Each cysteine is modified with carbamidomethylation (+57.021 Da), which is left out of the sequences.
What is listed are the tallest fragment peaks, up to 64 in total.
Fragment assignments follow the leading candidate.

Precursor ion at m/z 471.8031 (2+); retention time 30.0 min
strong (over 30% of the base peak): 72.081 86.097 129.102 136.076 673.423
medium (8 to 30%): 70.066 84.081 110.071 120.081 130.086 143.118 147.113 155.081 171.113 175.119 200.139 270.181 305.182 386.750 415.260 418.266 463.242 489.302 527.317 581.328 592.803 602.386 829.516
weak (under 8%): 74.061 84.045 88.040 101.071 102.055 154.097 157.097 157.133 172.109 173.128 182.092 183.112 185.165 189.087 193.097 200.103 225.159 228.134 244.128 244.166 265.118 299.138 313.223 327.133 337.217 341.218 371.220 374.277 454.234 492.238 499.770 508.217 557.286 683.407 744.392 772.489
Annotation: 86.097 = L/I immonium; 72.081 = V immonium; 129.102 = y1-H2O; 673.423 = y6; 171.113 = b2; 147.113 = y1; 84.081 = K-NH3 immonium; 602.386 = y5; 130.086 = y1-NH3; 489.302 = y4; 270.181 = b3; 415.260 = y8++; 829.516 = y8; 143.118 = a2; 386.750 = y7++; 341.218 = b4; 228.134 = internal-GVA; 374.277 = y3; 244.128 = internal-DK; 88.040 = D immonium; 772.489 = y7; 337.217 = y6++; 157.097 = internal-GV; 313.223 = a4
Leading candidate: LGVAIDKVK (confident)
Theoretical neutral mass: 941.5910 Da | Mass error: +0.7 ppm | Bonds covered: 7 of 8 | From protein: Malate dehydrogenase (100119291, A0A7M7G6L7) | Residues: 171-179 | Organism: Nasonia vitripennis | Measured neutral mass: 941.592 Da
Probable co-eluting peptide: QAYYIGTK (2+, m/z 472.25): 200.103 = b2; 305.182 = y3; 418.266 = y4; 581.328 = y5; 744.392 = y6

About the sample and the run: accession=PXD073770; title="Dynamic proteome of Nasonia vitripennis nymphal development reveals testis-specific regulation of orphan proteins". Sample organism: Nasonia vitripennis. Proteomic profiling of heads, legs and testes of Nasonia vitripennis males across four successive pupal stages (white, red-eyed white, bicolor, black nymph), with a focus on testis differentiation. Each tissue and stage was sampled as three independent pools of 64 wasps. The protease here was trypsin. Instrument: Q Exactive HF.